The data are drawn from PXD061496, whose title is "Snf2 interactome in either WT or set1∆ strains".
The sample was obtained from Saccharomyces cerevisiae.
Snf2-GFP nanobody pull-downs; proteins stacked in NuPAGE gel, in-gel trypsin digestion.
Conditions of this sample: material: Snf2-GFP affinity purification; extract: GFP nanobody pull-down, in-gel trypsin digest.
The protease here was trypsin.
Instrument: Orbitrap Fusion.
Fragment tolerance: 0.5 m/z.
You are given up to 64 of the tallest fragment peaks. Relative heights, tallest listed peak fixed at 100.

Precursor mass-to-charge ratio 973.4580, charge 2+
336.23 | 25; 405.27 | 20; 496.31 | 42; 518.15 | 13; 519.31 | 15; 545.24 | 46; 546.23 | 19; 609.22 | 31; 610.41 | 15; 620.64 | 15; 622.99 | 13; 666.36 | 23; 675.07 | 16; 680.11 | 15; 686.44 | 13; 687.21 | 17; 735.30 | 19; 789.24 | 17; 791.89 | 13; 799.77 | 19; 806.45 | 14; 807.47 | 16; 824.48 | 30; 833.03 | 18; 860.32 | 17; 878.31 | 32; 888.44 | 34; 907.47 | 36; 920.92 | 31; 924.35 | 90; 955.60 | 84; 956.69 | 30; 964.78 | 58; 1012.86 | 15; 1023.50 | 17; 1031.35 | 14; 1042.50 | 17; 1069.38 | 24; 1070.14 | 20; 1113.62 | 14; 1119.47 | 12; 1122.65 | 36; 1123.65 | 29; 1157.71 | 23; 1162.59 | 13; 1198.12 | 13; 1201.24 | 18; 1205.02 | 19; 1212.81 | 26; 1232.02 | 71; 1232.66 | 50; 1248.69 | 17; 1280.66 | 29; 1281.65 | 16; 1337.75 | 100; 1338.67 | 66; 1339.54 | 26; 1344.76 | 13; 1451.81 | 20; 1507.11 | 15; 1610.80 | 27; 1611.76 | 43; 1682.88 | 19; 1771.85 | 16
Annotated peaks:
| m/z | ion |
|---|---|
| 545.24 | y5 |
| 789.24 | y7 +ED |
| 888.44 | y8 +V |
| 1122.65 | y10 +SF |
| 1280.66 | y12 +GT |
| 1337.75 | y13 +G |
| 1610.80 | y15 +C(+57.02)I |
| 336.23 | b3 +(+27.99)-VHA |
| 496.31 | b4 +C(+57.02) |
| 609.22 | b5 +I |
| 666.36 | b6 +G |
| 824.48 | b8 +GT |
| 1157.71 | b11 +SFV |
| 1771.85 | b17 |
| 806.45 | b8-H2O |
| 964.78 | precursor-H2O 2+ |
| 546.23 | y5 M+1 |
| 610.41 | b5 M+1 |
| 1123.65 | y10 M+1 |
| 1281.65 | y12 M+1 |
| 1338.67 | y13 M+1 |
Candidate: (+27.99)-VHAC(+57.02)IGGTSFVEDAEGLR [likely]
Measured neutral mass: 1944.901 Da